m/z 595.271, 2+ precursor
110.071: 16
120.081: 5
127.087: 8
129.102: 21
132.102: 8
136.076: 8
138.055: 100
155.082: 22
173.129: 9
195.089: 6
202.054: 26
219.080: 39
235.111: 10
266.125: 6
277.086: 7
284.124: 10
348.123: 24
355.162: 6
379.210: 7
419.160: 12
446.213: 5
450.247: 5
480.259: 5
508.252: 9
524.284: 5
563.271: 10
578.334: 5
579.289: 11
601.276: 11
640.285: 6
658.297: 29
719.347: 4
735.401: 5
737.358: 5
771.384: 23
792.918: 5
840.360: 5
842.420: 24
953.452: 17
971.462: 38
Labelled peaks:
132.102: y1
235.111: y2
601.276: y6
658.297: y7
771.384: y8
842.420: y9
971.462: y10
219.080: b2
348.123: b3
419.160: b4
640.285: y7-H2O
953.452: y10-H2O
155.082: b2-CH4SO
284.124: b3-CH4SO
355.162: b4-CH4SO
563.271: parent-CH4SO 2+
195.089: int(GH)
266.125: int(GHA)
277.086: int(M[Oxidation]E)
379.210: int(AIGH)
110.071: imm H
Top candidate: AM[Oxidation]EAIGHAGTCL [0.99]
Modified residues: oxidation on M2; Elemental formula: C48H80N14O17S2; Theoretical neutral mass: 1188.5267 Da; Bonds covered: 7 of 11; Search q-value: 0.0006; Protein: Proteasome subunit alpha type-4 (PSMA4, P25789); Protein positions: 24-35

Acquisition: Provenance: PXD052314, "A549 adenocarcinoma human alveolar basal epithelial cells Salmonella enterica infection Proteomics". Species listed for the study: Escherichia coli and Homo sapiens. Sample conditions: strain: A549; material: cells. The peptides were measured without protease digestion. Mass spectrometer Orbitrap Exploris 480, fragmentation HCD.